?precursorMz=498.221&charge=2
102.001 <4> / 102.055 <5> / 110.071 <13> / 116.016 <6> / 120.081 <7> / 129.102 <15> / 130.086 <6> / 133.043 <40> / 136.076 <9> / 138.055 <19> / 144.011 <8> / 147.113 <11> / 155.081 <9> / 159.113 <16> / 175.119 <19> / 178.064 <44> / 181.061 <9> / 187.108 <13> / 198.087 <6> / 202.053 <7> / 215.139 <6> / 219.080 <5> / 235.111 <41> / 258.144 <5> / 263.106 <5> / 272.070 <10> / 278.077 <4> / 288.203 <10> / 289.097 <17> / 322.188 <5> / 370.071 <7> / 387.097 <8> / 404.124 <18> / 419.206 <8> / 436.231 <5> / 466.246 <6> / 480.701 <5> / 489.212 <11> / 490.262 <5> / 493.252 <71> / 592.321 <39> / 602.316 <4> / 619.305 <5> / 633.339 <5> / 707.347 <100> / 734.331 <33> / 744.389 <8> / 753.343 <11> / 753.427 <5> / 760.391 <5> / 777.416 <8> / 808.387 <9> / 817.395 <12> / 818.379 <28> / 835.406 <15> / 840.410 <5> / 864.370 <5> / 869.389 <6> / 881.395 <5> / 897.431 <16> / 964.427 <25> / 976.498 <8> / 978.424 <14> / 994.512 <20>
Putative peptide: C[+57.0215]QDVGNFR
Certainty: high, 99%
Modified residues: carbamidomethylation on C1
Elemental formula: C40H62N14O14S
Backbone bonds with an ion: 7 of 7
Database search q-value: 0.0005
Observed mass: 994.427 Da
Residues the ladder does not order: none
Peak labels: 707.347 -> y6, 493.252 -> y4, 133.043 -> a1, 592.321 -> y5, 818.379 -> y7-17, 175.119 -> y1, 404.124 -> b3, 289.097 -> b2, 835.406 -> y7, 817.395 -> y7-18, 489.212 -> precursor-18(2+), 272.070 -> b2-17, 387.097 -> b3-17, 419.206 -> y3-17, 120.081 -> imm F, 322.188 -> y2, 436.231 -> y3

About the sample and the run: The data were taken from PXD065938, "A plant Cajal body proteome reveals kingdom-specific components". Species sampled: Nicotiana benthamiana. Sample conditions: material: leaf nuclear fractions and isolated Cajal bodies; extract: fluorescence-activated sorted nuclei and particles, crosslink reversed; method: label-free, Orbitrap Exploris 480, top20 HCD; pooled peak list. Digestion protease: trypsin. Charge deconvolution was applied to those fragments whose charge was readable.